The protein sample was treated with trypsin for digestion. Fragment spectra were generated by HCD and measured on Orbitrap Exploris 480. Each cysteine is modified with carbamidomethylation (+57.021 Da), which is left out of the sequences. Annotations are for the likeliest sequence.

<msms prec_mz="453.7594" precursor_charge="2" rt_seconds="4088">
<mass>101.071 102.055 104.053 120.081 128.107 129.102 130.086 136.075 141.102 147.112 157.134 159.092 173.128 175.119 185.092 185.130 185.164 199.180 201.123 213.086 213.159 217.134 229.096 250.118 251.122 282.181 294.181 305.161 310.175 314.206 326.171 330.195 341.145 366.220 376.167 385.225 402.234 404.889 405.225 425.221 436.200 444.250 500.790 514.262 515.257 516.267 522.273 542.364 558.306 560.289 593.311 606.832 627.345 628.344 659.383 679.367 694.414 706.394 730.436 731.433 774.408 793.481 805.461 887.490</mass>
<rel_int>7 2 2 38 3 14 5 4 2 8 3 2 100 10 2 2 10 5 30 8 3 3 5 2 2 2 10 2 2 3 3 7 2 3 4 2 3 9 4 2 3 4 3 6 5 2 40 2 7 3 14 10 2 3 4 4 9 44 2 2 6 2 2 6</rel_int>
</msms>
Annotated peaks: 147.11 (y1+ +K); 294.18 (y2+ +F); 425.22 (y3+ +M); 522.27 (y4+ +P); 593.31 (y5+ +A); 706.39 (y6+ +L); 805.46 (y7+ +V); 201.12 (b2+ +TV); 314.21 (b3+ +L); 129.10 (y1-H2O+); 130.09 (y1-NH3+); 173.13 (a2+); 185.16 (internal-VL-CO); 213.16 (internal-VL); 282.18 (internal-LAP); 376.17 (internal-PMF); 104.05 (Imm-M); 120.08 (Imm-F)
Sequences that fit:
  TVLAPMFK - firm
Theoretical neutral mass: 905.5045 Da
Mass error: -0.2 ppm
Share of listed intensity explained: 64%
Bonds covered: 7 of 7
Precursor neutral mass: 905.504 Da